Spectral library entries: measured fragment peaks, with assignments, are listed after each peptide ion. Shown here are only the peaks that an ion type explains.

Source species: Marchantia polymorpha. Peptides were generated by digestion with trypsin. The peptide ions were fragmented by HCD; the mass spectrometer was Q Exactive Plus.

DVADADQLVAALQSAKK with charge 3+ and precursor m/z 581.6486
101.071 74 imm. Q
129.102 194 y1-H2O
147.112 124 y1
159.076 46 internal SA
187.071 84 internal AD
187.107 999 a2
215.102 298 b2
302.099 53 internal DAD
357.175 47 internal DQL
561.330 49 y5
671.885 55 y13++
674.417 74 y6
729.407 52 y14++
745.448 110 y7
764.924 188 y15++
816.493 248 y8
915.552 167 y9
1028.639 94 y10
Reliability: 0.99

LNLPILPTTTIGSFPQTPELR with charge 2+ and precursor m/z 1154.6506
175.118 51 y1
183.148 124 internal LP-CO
211.142 230 internal LP
228.132 272 b2
288.199 34 y2
324.225 261 internal LPI
325.184 32 internal NLP
341.215 137 b3
421.241 95 b4-NH3
437.309 75 internal LPIL
438.266 96 b4
514.293 170 y4
523.357 52 a5
534.324 139 b5-NH3
551.350 245 b5
615.337 39 y5
636.438 92 a6
647.405 92 b6-NH3
664.433 277 b6
822.925 120 y15++
840.450 310 y7
879.468 67 y16++
984.536 175 y18++
987.517 68 y8
1041.075 47 y19++
1074.554 56 y9
1131.569 232 y10
1244.649 83 y11
1345.696 76 y12
1446.750 60 y13
1644.847 999 y15
1757.934 93 y16
1870.999 18 y17
1871.996 23 y17 M+1
1968.050 48 y18
Reliability: 0.98

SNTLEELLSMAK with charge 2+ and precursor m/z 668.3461
102.055 121 imm. E
129.102 178 y1-H2O
130.086 123 y1-NH3
147.112 181 y1
185.056 141 b2-NH3
187.144 194 internal TL-CO
197.128 150 internal TL-H2O
200.140 72 y2-H2O
201.123 73 y2-NH3
202.082 716 b2
215.139 273 internal TL
218.150 167 y2
243.133 127 internal LE
259.091 62 internal EE
275.134 98 a3
285.119 412 b3-H2O
286.102 57 b3-NH3
303.129 454 b3
349.189 92 y3
372.176 92 internal LEE
398.204 115 b4-H2O
436.221 404 y4
517.275 71 y9++
549.304 292 y5
659.335 88 p-H2O++
662.391 248 y6
773.425 69 y7-H2O
791.431 494 y7
902.459 128 y8-H2O
920.475 999 y8
1033.552 502 y9
1134.600 302 y10
Reliability: 0.99

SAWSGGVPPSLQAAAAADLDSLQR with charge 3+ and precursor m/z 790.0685
101.071 40 imm. Q
115.086 37 internal AA-CO
131.081 40 a2
143.081 50 internal AA
159.076 59 b2
159.090 385 imm. W
175.118 106 y1
214.117 50 internal GGV
282.143 48 internal PPS
286.149 30 y2-NH3
301.149 31 y5-NH3++
303.175 79 y2
345.153 106 b3
395.228 79 internal PPSL
416.259 33 y3
432.183 70 b4
503.290 216 y4
523.284 227 internal PPSLQ
528.215 102 b6-H2O
546.226 101 b6
594.319 165 internal PPSLQA
617.301 160 a7
618.315 235 y5
627.284 141 b7-H2O
645.294 333 b7
731.400 206 y6
846.425 306 y7
853.440 59 y17-H2O++
862.447 999 y17++
917.462 396 y8
988.498 330 y9
1059.536 253 y10
1130.572 169 y11
1201.607 112 y12
1221.588 34 b13-NH3
1329.666 34 y13
Reliability: 0.99